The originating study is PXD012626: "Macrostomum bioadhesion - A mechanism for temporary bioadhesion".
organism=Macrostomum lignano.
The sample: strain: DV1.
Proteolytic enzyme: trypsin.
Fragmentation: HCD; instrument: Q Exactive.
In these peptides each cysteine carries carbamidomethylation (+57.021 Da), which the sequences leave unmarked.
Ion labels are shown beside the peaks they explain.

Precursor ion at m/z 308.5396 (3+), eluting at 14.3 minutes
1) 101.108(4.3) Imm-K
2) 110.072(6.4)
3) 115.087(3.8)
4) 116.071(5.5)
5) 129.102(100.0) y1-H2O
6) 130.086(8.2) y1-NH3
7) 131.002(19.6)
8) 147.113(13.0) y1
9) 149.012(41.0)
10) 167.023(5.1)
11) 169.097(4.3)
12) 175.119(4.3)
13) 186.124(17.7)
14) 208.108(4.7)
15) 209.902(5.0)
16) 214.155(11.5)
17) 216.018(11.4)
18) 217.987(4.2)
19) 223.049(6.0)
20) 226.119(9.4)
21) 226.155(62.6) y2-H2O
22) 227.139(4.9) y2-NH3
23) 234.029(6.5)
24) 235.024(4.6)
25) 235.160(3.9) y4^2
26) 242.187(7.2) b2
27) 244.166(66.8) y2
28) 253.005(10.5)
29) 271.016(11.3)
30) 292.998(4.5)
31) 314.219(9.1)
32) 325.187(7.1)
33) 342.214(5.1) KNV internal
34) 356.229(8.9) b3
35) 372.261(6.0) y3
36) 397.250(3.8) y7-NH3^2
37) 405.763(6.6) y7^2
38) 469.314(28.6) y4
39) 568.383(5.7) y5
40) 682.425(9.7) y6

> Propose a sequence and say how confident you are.
#1 LKNVPKPK	near certain, 99%

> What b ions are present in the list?
b2 and b3.

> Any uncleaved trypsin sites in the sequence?
1, C-terminal to K2.

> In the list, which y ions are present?
y1, y2, y3, y4, y5, y6 and y7.